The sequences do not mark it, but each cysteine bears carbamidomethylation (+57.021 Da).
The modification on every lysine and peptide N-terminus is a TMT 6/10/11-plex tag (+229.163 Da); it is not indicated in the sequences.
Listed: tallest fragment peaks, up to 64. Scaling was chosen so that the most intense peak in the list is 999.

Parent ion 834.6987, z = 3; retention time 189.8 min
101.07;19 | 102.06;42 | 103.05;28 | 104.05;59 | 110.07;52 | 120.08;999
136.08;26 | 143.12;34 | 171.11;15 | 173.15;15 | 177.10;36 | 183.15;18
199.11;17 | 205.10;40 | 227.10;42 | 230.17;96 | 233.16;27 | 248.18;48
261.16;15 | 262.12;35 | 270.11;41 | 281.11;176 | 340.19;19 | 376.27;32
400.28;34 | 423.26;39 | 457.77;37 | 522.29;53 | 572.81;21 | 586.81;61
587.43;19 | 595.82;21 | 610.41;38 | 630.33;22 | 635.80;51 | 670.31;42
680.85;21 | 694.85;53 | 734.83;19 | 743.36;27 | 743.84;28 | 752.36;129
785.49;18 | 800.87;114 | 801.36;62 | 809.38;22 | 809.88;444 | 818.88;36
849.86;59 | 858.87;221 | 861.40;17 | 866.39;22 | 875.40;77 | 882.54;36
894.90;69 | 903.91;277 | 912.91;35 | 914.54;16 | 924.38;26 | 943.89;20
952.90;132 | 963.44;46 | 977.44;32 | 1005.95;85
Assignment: KEES[+79.9663]EESEDDMGFGLFD (prob. 99%)
Elemental formula: C98[13C]8H159N20[15N]2O43PS
Error: +5.7 ppm
Matched intensity: 79%
Protein's organism: Mus musculus
Residues the ladder does not order: S4-E6, S7-E8, F13-L15, F16-D17
Fragment ions: 281.11: y2 | 587.43: b1 | 423.26: b3 2+ | 635.80: b6 2+ | 743.84: b8 2+ | 801.36: b9 2+ | 858.87: b10 2+ | 924.38: b11 2+ | 952.90: b12 2+ | 914.54: b4-H3PO4 | 457.77: b4-H3PO4 2+ | 522.29: b5-H3PO4 2+ | 586.81: b6-H3PO4 2+ | 630.33: b7-H3PO4 2+ | 670.31: b7-H2O 2+ | 694.85: b8-H3PO4 2+ | 734.83: b8-H2O 2+ | 752.36: b9-H3PO4 2+ | 809.88: b10-H3PO4 2+ | 849.86: b10-H2O 2+ | 875.40: b11-H3PO4 2+ | 903.91: b12-H3PO4 2+ | 943.89: b12-H2O 2+ | 977.44: b13-H3PO4 2+ | 1005.95: b14-H3PO4 2+ | 143.12: internal GL-CO | 171.11: internal GL | 177.10: internal GF-CO | 205.10: internal GF | 233.16: internal LF-CO | 261.16: internal LF | 262.12: internal GFG | 102.06: imm. E | 104.05: imm. M | 120.08: imm. F | 230.17: tag ion

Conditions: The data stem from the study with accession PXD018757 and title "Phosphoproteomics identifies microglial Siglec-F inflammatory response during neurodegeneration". The sample originates from Mus musculus. The sample: method: TMT labelled, phosphopeptide enrichment, LC-MS/MS. The protease here was trypsin. Note that fragmentation was by HCD.